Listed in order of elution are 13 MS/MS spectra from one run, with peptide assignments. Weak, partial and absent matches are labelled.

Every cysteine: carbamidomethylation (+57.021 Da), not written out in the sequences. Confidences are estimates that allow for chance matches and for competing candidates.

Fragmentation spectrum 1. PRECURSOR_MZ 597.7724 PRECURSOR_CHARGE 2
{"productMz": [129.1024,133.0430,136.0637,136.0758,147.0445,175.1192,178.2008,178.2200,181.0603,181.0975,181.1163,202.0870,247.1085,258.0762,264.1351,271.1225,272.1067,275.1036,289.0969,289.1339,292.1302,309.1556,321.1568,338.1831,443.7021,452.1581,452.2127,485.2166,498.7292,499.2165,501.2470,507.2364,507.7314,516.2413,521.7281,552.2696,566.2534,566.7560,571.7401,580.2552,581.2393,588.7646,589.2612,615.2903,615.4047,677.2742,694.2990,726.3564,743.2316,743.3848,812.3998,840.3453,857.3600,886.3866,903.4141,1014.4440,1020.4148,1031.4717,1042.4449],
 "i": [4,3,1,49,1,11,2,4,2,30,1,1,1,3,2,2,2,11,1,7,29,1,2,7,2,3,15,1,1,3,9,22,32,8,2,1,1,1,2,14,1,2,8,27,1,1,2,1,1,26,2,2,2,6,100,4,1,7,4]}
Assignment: YQCKNYYR [99%]
Precursor mass error: +1.2 ppm
Matched peaks: imm. C(cam) 133.04, imm. Y 136.08, y1 175.12, a2 264.14, b2-NH3 275.10, int. QC 289.10, int. CK 289.13, b2 292.13, y2-NH3 321.16, y2 338.18, y6-NH3 2+ 443.70, b3 452.16, y6 2+ 452.21, y3 501.25, y7-NH3 2+ 507.73, y7 2+ 516.24, b4 580.26, prec-H2O 2+ 588.76, prec-NH3 2+ 589.26, y4 615.29, b5-NH3 677.27, b5 694.30, y5-NH3 726.36, y5 743.38, b6 857.36, y6-NH3 886.39, y6 903.41, y7-NH3 1014.44, y7 1031.47

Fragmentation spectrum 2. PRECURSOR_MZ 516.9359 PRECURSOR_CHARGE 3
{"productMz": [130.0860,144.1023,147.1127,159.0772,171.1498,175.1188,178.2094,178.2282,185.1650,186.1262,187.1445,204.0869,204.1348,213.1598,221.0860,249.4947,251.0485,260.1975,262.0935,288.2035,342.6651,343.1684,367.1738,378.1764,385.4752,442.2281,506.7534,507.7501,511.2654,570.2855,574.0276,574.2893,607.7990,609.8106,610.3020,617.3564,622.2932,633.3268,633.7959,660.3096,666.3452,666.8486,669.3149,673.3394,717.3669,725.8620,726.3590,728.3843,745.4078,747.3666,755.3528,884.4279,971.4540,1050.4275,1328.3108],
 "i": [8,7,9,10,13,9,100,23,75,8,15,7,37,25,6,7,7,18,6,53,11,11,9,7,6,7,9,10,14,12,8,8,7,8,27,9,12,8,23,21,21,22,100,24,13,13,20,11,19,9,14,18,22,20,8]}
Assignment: FREHNAKFSLDGK [99%]
Precursor mass error: +0.9 ppm
Matched peaks: y1-NH3 130.09, y1 147.11, y2 204.13, b5 2+ 342.67, b6 2+ 378.18, b7 2+ 442.23, b8-H2O 2+ 506.75, prec-NH3 3+ 511.27, b4 570.29, y6 666.35, b11 2+ 673.34, b6 755.35

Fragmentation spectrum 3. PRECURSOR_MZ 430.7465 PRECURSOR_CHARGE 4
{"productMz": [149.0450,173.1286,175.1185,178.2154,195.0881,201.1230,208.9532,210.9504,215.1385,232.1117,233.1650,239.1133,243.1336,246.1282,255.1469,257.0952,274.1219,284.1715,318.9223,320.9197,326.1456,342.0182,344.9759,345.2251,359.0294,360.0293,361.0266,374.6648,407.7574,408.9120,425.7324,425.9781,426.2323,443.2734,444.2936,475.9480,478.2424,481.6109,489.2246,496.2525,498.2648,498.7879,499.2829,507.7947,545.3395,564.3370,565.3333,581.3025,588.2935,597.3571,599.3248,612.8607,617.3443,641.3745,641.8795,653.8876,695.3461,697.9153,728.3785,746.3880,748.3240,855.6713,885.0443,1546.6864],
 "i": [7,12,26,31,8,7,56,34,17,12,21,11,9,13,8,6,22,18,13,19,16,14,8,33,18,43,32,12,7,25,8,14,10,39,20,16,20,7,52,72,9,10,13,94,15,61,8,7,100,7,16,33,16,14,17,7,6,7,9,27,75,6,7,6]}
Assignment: HTSLGPLEAKRQNLR [99%]
Precursor mass error: +1.7 ppm
Matched peaks: y1 175.12, b2 239.11, b3 326.15, y6 2+ 407.76, y10 3+ 408.91, y7 2+ 443.27, b5-H2O 478.24, b5 496.25, y8-H2O 2+ 498.79, y8-NH3 2+ 499.28, y8 2+ 507.79, y9 2+ 564.34, y10 2+ 612.86, y11 2+ 641.37, y11 2+ M+1 641.88, y12 2+ 697.92

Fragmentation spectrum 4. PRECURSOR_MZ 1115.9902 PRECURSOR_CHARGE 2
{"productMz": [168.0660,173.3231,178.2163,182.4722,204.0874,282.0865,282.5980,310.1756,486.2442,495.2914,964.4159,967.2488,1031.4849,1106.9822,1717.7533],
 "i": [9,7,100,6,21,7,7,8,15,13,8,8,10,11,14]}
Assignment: GTFAHHDFSAEYEEDGKYK [60%]
Matched peaks: y2 310.18, y4 495.29, y8 1031.48, prec-H2O 2+ 1106.98, y14 1717.75

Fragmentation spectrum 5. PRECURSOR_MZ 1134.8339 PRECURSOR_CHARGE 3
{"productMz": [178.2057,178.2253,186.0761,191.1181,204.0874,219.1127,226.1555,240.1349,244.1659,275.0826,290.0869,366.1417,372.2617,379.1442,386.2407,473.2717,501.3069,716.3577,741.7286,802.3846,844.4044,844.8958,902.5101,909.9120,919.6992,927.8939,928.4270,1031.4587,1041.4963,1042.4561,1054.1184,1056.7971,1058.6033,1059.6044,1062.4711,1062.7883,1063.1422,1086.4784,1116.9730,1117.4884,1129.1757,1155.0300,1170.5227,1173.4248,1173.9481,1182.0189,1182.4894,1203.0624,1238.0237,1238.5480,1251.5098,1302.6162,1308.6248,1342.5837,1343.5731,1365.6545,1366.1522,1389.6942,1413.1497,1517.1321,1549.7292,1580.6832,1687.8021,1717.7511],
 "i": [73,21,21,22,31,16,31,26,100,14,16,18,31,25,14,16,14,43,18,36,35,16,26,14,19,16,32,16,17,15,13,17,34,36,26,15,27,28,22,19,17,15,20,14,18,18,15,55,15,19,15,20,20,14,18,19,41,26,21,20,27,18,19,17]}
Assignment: FACNSGYKIEGDNEMHCSEDGVWSKEKPK [90%]
Precursor mass error: +1.4 ppm
Matched peaks: a2 191.12, b2 219.11, y2-H2O 226.16, y2 244.17, y3 372.26, b3 379.14, int. KEK 386.24, int. SKEK 473.27, y4 501.31, y7 902.51, b9 1041.50, y9 1058.60, y9 M+1 1059.60, y19 2+ 1116.97, prec-NH3 3+ 1129.18, b10 1170.52, b12 1342.58, y12 1389.69, y13 1549.73

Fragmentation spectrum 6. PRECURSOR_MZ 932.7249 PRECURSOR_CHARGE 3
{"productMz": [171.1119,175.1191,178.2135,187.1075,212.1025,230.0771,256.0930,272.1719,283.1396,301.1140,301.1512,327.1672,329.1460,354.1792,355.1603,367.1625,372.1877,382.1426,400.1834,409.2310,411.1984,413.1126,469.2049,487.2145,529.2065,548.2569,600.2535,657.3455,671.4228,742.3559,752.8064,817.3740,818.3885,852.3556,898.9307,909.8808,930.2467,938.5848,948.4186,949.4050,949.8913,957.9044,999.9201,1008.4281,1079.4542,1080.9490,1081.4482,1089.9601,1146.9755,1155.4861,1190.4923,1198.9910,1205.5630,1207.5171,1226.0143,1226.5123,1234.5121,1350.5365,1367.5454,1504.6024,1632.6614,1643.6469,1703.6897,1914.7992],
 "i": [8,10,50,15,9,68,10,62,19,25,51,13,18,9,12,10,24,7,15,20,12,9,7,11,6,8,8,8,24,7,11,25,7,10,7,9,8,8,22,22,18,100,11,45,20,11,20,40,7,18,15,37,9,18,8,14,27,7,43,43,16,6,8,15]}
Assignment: GGDVASMYTPNAQHCQMMCTFHPR [99%]
Precursor mass error: +1.2 ppm
Taxon: Macaca mulatta
Matched peaks: int. VA 171.11, y1 175.12, int. PN 212.10, b3 230.08, y2 272.17, int. PNA 283.14, a4 301.15, b4 329.15, a5 372.19, int. SMY 382.14, b5 400.18, y3 409.23, int. PNAQ 411.20, b6-H2O 469.20, b6 487.21, int. PNAQH 548.26, y5 657.35, y11 2+ 752.81, y6 817.37, y13 2+ 852.36, y7 948.42, y15 2+ 957.90, y16-NH3 2+ 999.92, y16 2+ 1008.43, y8 1079.45, y17-H2O 2+ 1080.95, y17-NH3 2+ 1081.45, y17 2+ 1089.96, y18-NH3 2+ 1146.98, y18 2+ 1155.49, y9-NH3 1190.49, y19 2+ 1198.99, y9 1207.52, y20 2+ 1234.51, y10 1367.55, y11 1504.60, y12 1632.66, y13 1703.69, y15 1914.80

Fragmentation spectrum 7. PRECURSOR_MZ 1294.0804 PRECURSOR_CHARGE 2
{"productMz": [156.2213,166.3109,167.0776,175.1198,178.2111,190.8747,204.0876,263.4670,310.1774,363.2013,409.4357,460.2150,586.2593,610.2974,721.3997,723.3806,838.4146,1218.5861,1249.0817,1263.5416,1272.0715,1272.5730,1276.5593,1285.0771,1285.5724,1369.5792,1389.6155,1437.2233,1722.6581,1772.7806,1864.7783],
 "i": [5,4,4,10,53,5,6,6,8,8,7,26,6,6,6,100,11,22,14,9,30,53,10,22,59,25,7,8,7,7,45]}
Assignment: TSRDTLAACLEGNCAEDLGTNYR [90%]
Precursor mass error: +0.9 ppm
Matched peaks: y1 175.12, b4 460.22, y5 610.30, y6 723.38, y7 838.41, b11 1218.59, prec-H2O 2+ 1285.08, prec-NH3 2+ 1285.57, y12 1369.58, b17 1864.78

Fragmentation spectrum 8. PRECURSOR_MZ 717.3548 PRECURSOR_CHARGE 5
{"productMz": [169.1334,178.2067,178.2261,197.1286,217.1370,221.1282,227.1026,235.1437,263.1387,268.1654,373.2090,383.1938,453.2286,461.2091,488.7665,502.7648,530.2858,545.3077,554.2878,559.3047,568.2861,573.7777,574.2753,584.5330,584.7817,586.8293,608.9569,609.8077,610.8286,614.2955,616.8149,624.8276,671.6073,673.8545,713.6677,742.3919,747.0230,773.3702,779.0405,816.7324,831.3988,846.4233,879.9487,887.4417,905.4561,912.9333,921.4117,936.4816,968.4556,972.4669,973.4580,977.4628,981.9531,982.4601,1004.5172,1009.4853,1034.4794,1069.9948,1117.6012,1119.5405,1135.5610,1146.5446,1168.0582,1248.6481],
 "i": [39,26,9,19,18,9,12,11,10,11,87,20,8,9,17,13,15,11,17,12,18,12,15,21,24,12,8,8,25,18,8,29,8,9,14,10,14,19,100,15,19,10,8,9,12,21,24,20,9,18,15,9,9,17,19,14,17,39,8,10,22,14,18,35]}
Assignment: FTDHLKYVMLPVADQYNCIKHYEGSTVPEK [99%]
Precursor mass error: +1.5 ppm
Matched peaks: int. PV-CO 169.13, int. PV 197.13, a2 221.13, int. PE 227.10, int. YV-CO 235.14, int. YV 263.14, int. PVA 268.17, y3 373.21, int. PVAD 383.19, b7 2+ 453.23, b8 2+ 502.76, b9 2+ 568.29, y10 2+ 573.78, y10 2+ M+1 574.28, y15 3+ 608.96, b5 614.30, b10 2+ 624.83, y18 3+ 713.67, b6 742.39, y20 3+ 779.04, y21 3+ 816.73, y14 2+ 831.40, y8 846.42, b15 2+ 879.95, b7-H2O 887.44, b7 905.46, y15 2+ 912.93, y16-NH3 2+ 968.46, b8 1004.52, y9 1009.49, y17 2+ 1034.48, y18 2+ 1069.99, y19 2+ 1119.54, b9 1135.56, y10 1146.54, y20 2+ 1168.06, b10 1248.65

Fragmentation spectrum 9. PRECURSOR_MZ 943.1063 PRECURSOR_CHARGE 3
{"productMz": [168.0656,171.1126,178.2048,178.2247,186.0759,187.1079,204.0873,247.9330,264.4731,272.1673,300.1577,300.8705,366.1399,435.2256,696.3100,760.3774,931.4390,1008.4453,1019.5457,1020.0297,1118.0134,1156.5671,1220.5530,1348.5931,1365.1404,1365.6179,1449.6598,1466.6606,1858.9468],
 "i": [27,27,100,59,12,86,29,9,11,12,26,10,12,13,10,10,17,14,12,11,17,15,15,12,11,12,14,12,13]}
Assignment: VAEYMDWILEKTQSSDGNARM(ox)QAPA [90%]
Precursor mass error: +0.6 ppm
Matched peaks: b2 171.11, y2 187.11, b3 300.16, y7 760.38, y9 931.44, b8 1008.45, y12 1220.55, y13 1348.59, y14 1449.66

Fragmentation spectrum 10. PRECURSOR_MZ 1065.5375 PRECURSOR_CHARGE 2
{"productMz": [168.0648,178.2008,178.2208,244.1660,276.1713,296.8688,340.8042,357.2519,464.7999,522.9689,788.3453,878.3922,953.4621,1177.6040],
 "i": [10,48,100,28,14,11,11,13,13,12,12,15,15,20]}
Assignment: FKSEFSQVSNFFTHSLPK [60%]
Matched peaks: y2 244.17, b2 276.17, y3 357.25, y10 1177.60

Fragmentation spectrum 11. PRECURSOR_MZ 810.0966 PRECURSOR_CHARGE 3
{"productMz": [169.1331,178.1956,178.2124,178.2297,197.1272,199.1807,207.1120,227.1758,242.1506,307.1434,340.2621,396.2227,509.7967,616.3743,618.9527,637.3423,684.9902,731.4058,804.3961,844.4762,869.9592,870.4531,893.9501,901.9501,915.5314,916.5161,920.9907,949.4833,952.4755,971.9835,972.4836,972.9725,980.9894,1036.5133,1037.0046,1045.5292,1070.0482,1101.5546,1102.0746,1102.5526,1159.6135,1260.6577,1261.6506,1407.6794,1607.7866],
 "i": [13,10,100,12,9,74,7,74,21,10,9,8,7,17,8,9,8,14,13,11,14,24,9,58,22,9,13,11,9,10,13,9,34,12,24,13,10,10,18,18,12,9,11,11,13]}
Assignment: ILLQGTPVAQM(ox)TEDAIDAERLK [99%]
Precursor mass error: +0.0 ppm
Matched peaks: int. PV-CO 169.13, int. PV 197.13, a2 199.18, b2 227.18, int. LQ 242.15, b3 340.26, int. PVAQ 396.22, y5 616.37, y6 731.41, y7 844.48, y16-CH4SO 2+ 869.96, y16-CH4SO 2+ M+1 870.45, y16 2+ 901.95, y8 915.53, y17 2+ 952.48, y18-H2O 2+ 971.98, y18-NH3 2+ 972.48, y18 2+ 980.99, y19-NH3 2+ 1036.51, y20 2+ 1101.55, y10 1159.61, y11 1260.66, y11 M+1 1261.65, y12 1407.68

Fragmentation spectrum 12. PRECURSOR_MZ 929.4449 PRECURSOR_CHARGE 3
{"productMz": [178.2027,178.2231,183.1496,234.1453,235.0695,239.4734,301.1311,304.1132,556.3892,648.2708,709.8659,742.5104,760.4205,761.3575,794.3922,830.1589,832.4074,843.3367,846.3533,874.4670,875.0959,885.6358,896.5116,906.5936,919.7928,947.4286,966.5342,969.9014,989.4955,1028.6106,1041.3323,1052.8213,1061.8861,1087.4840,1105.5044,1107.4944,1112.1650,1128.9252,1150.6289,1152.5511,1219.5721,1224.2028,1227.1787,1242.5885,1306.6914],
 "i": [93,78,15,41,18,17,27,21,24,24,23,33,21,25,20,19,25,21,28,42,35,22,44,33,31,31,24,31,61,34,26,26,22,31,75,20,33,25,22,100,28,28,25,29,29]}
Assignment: YHFEALADTGISSELYDNANDLLSK [90%]
Precursor mass error: +1.7 ppm
Matched peaks: y2 234.15, b2 301.13, int. SSE 304.11, b5 648.27, y7 760.42, b6 761.36, b7 832.41, y8 874.47, y24 3+ 875.10, b8 947.43, y9 989.50, b10-H2O 1087.48, b10 1105.50, y10 1152.55

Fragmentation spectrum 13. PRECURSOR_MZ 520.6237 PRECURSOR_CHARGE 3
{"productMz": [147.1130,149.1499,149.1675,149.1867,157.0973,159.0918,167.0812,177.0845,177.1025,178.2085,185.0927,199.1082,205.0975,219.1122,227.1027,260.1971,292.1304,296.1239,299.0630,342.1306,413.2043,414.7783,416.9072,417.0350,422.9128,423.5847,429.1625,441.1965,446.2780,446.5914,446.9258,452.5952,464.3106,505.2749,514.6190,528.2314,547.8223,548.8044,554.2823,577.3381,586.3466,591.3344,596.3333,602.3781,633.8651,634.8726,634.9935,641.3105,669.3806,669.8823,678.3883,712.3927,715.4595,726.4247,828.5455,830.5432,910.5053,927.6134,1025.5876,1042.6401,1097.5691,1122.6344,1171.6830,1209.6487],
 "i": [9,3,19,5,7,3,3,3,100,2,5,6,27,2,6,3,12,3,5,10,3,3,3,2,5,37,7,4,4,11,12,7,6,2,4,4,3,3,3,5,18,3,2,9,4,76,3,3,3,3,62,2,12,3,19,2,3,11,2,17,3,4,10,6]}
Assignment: GFSPEDVLIRWLK [99%]
Precursor mass error: -1.0 ppm
Matched peaks: y1 147.11, int. SP-CO 157.10, imm. W 159.09, int. SP-H2O 167.08, a2 177.10, int. SP 185.09, int. PE-CO 199.11, b2 205.10, int. PE 227.10, y2 260.20, b3 292.13, int. PED 342.13, y6 2+ 414.78, y10 3+ 423.58, int. SPED 429.16, int. PEDV 441.20, y3 446.28, y11 3+ 452.60, y7 2+ 464.31, prec-H2O 3+ 514.62, int. PEDVL 554.28, y9-H2O 2+ 577.34, y9 2+ 586.35, y4 602.38, y10 2+ 634.87, y11-H2O 2+ 669.38, y11-H2O 2+ M+1 669.88, y11 2+ 678.39, y5 715.46, y6 828.55, y7 927.61, y8 1042.64, b10-NH3 1097.57, y9 1171.68

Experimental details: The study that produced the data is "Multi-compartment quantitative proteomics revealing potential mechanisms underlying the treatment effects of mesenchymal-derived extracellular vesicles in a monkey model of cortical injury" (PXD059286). Sample source (organism): Macaca mulatta. Sample conditions: material: depleted plasma; health: cortical injury of primary motor cortex; time: 14 days after injury (before second infusion). The digesting enzyme was trypsin. These are HCD spectra acquired on Orbitrap Fusion Lumos.